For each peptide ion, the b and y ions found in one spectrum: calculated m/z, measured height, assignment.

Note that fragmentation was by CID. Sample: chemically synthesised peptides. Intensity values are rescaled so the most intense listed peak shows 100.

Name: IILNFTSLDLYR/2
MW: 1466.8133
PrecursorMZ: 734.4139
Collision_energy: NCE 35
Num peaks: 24
227.175 14 b2+
338.182 13 y2+
340.259 7 b3+
451.266 10 y3+
454.302 7 b4+
507.766 2 y8++
564.788 9 y9++
566.293 46 y4+
601.371 49 b5+
621.330 68 y10++
677.872 39 y11++
679.377 24 y5+
702.419 17 b6+
766.409 56 y6+
789.451 6 b7+
867.457 99 y7+
902.535 10 b8+
1014.525 52 y8+
1017.562 11 b9+
1128.568 50 y9+
1130.646 10 b10+
1241.652 100 y10+
1293.709 7 b11+
1354.737 4 y11+

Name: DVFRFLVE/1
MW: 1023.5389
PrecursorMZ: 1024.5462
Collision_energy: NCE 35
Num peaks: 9
360.213 1 y3+
362.171 2 b3+
518.272 12 b4+
663.382 5 y5+
665.341 3 b5+
778.425 21 b6+
810.451 7 y6+
877.493 52 b7+
909.519 100 y7+

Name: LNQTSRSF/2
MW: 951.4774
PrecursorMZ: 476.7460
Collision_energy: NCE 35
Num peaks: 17
166.086 21 y1+
228.134 48 b2+
253.118 29 y2+
350.690 5 b6++
356.193 31 b3+
363.182 26 y6++
394.206 29 b7++
409.219 17 y3+
420.204 24 y7++
457.241 21 b4+
496.251 55 y4+
544.273 2 b5+
597.299 83 y5+
700.374 31 b6+
725.358 100 y6+
787.406 19 b7+
839.401 10 y7+

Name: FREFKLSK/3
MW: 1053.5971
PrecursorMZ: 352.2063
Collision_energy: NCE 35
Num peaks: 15
147.113 11 y1+
174.118 2 y3++
217.113 3 b3++
234.145 10 y2+
238.166 2 y4++
290.648 2 b4++
304.177 7 b2+
311.700 100 y5++
347.229 10 y3+
411.237 16 b6++
433.219 49 b3+
454.753 14 b7++
475.324 9 y4+
580.288 17 b4+
708.383 6 b5+

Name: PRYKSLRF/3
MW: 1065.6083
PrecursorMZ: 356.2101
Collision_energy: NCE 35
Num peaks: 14
166.086 17 y1+
254.161 25 b2+
261.655 17 y4++
273.163 100 b4++
316.679 19 b5++
322.187 30 y2+
325.703 2 y5++
407.235 6 y6++
417.224 8 b3+
435.271 34 y3+
451.272 13 b7++
485.285 8 y7++
522.303 70 y4+
545.319 68 b4+

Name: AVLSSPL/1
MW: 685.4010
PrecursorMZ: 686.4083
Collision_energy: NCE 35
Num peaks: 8
229.155 22 y2+
284.197 15 b3+
316.187 12 y3+
371.229 5 b4+
403.219 15 y4+
458.261 100 b5+
516.303 27 y5+
555.314 5 b6+

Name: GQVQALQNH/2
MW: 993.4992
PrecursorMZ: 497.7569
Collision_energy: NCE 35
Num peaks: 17
156.077 4 y1+
186.087 68 b2+
270.120 19 y2+
285.156 49 b3+
355.683 10 y6++
398.178 63 y3+
405.217 62 y7++
413.214 21 b4+
469.246 8 y8++
484.251 35 b5+
511.262 64 y4+
582.299 87 y5+
597.336 50 b6+
710.358 90 y6+
725.394 14 b7+
809.426 100 y7+
839.437 3 b8+

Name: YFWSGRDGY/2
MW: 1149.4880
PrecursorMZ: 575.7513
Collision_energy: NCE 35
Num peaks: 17
182.081 2 y1+
239.103 1 y2+
284.130 6 y5++
311.139 32 b2+
420.685 16 y7++
485.214 5 b8++
494.220 3 y8++
497.218 14 b3+
510.231 2 y4+
567.252 26 y5+
584.250 4 b4+
654.284 39 y6+
797.373 3 b6+
840.363 100 y7+
912.400 2 b7+
969.421 4 b8+
987.432 3 y8+